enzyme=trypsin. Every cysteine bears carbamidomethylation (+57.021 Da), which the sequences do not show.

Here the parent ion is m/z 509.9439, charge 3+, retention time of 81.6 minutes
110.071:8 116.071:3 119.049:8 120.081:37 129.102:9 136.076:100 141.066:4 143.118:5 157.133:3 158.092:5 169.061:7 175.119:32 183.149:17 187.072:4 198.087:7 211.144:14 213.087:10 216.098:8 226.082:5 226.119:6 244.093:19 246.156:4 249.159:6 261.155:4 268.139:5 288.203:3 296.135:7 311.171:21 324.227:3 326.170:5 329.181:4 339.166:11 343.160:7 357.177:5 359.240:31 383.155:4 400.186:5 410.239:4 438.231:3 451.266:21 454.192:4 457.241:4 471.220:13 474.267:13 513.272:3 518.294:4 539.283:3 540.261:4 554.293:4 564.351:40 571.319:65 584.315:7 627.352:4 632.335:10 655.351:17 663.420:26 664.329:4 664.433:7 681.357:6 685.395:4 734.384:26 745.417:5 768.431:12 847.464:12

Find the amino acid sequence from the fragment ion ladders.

With m/z 509.9439 and charge 3+, the precursor has a neutral mass of 1526.810 Da.

y ladder from the C-terminus, baseline water + proton = 19.018:
y1 175.119: +156.101 = R
y2 246.156: +71.037 = A
y3 359.240: +113.084 = L/I
y4 474.267: +115.027 = D
y5 571.319: +97.052 = P
y6 734.384: +163.065 = Y
y7 847.464: +113.080 = L/I
Step from the last y ion to MH+: 680.35 = an unread stretch

b-ion series, N-terminus onward, starting at 1.007 (a proton):
b2 244.093: +243.086 = a gap, perhaps D + Q, or E + N, or G + W
b3 343.160: +99.067 = V
b4 400.186: +57.026 = G
b5 471.220: +71.034 = A
b7 681.357: +210.137 = a gap, perhaps L/I + P

Together the steps give <243.086>VGA<210.137>LYPDLAR, with each open stretch written as its mass. L stands for leucine or isoleucine, which have the same mass.

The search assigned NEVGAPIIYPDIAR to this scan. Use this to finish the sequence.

Gap 243.086 -> NE (243.086)
Gap 210.137 -> PI (210.137)
Its calculated mass is 1526.809 Da, and the precursor gives 1526.810.

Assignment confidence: very high, 99%
Matched peaks: 136.076 -> imm. Y, 571.319 -> y5, 175.119 -> y1, 359.240 -> y3, 734.384 -> y6, 244.093 -> b2, 183.149 -> internal-PI-CO, 211.144 -> internal-PI, 471.220 -> b5, 474.267 -> y4, 847.464 -> y7, 213.087 -> internal-PD, 216.098 -> a2, 343.160 -> b3, 226.119 -> internal-GAP, 681.357 -> b7, 400.186 -> b4, 158.092 -> y1-NH3, 326.170 -> internal-PDI, 226.082 -> b2-H2O, 454.192 -> b5-NH3, 664.329 -> b7-NH3, 554.293 -> y5-NH3, 246.156 -> y2, 383.155 -> b4-NH3, 457.241 -> y4-NH3, 324.227 -> internal-PII
Probably mixed in: EGGLVIYLR/2 at m/z 510.30, with 187.072 -> b2, 288.203 -> y2, 357.177 -> b4, 451.266 -> y3, 564.351 -> y4, 663.420 -> y5